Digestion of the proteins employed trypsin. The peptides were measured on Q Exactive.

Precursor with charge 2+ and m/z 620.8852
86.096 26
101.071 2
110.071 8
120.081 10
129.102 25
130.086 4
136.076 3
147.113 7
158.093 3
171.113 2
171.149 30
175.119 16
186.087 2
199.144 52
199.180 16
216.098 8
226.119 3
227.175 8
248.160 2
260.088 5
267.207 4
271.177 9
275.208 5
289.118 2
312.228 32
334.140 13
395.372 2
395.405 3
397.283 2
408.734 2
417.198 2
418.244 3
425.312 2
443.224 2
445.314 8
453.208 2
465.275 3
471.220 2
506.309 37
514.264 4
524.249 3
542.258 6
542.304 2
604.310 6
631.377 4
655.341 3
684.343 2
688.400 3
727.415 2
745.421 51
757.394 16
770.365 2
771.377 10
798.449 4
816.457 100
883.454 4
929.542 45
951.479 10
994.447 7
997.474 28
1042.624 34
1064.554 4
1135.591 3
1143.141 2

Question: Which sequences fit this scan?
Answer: VVLIAGGGEGLKK [0.99]

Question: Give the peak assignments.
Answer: {"y1": 147.113, "y2": 275.208, "y4": 445.314, "y6": 631.377, "y7": 688.400, "y8": 745.421, "y9": 816.457, "y9++": 408.734, "y10": 929.542, "y10++": 465.275, "y11": 1042.624, "b2": 199.144, "b3": 312.228, "b4": 425.312, "y1-H2O": 129.102, "y1-NH3": 130.086, "y8-H2O": 727.415, "y9-H2O": 798.449, "a2": 171.149, "int GL": 171.113, "int AGG": 186.087, "int LI-CO": 199.180, "int LI": 227.175, "int VLIA": 397.283, "immonium L/I": 86.096}
Probable second peptide in the scan: TNVNGGAIALGHPVGASGNR (3+, m/z 621.33): y1 175.119, b2 216.098, y8 757.394, y10 951.479, y11 1064.554, y12 1135.591